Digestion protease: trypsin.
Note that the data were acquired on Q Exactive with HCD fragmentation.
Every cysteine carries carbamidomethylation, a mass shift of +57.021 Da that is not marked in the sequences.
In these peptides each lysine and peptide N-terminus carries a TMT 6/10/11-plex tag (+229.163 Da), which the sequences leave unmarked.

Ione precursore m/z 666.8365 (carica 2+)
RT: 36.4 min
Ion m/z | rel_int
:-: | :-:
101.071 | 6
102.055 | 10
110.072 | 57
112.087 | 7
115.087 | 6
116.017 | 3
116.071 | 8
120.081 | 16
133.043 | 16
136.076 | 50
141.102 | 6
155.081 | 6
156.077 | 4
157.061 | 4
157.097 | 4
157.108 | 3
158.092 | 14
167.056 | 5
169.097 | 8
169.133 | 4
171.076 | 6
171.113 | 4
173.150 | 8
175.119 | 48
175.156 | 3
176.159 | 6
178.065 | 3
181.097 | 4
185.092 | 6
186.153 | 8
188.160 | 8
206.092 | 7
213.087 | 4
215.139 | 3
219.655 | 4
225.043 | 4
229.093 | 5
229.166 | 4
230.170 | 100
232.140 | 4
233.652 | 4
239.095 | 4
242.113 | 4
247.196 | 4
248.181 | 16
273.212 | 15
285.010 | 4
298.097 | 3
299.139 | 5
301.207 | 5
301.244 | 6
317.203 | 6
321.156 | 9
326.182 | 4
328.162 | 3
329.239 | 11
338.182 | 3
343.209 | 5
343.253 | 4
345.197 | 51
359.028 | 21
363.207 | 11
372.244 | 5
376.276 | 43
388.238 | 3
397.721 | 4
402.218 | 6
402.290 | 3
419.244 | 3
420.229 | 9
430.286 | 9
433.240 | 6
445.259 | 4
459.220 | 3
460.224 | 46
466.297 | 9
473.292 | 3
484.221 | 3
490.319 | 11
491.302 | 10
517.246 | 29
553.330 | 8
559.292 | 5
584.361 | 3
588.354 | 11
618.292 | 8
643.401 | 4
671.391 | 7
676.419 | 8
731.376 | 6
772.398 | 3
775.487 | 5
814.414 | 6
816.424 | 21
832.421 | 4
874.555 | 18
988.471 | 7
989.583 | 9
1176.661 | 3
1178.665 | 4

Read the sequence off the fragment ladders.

The precursor m/z of 666.8365 at charge 2+ translates to a neutral mass of 1331.658 Da.

y ions read from the C-terminal end; the starting point is water plus a proton (19.018):
y1 175.119: +156.101 = R
y2 338.182: +163.063 = Y
y(n) 816.424: +478.242 = an unassigned stretch
y(n) 988.471: +172.047 = a gap (could be D + G, in either order)
Beyond the last y ion, up to the whole peptide (MH+): 344.19 = D with the terminal +229.16

b fragments, read from the N-terminus, starting with one proton (1.007):
b1 345.197: +344.190 = D with the terminal +229.16
b2 402.218: +57.021 = G
b3 517.246: +115.028 = maybe D
b4 618.292: +101.046 = T
b5 731.376: +113.084 = L/I
b6 832.421: +101.045 = T
Whole peptide (MH+, less water) minus the last b ion: 482.23 = an unassigned stretch

b 832.421 plus y 338.182 differs from the neutral mass plus two protons by 163.07 = Y

The steps fix DG{115.028}TLTYYR, where a mass stands for residues that they leave open. Read L as L or I.

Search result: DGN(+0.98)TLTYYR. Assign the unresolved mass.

N(+0.98) weighs 115.027, for the gap of 115.028.
Whole peptide: calculated 1331.656 Da, measured 1331.658.

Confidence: 99%
Assignments:
immonium R-NH3 112.087
immonium Y 136.076
y1-H2O 157.108
y1-NH3 158.092
y1 175.119
intact tag 230.170
a1 317.203
y2-NH3 321.156
y2 338.182
b1 345.197
b2 402.218
y3-NH3 484.221
b3 517.246
b4 618.292
b5 731.376
b6-H2O 814.414
y6 816.424
b6 832.421
y8 988.471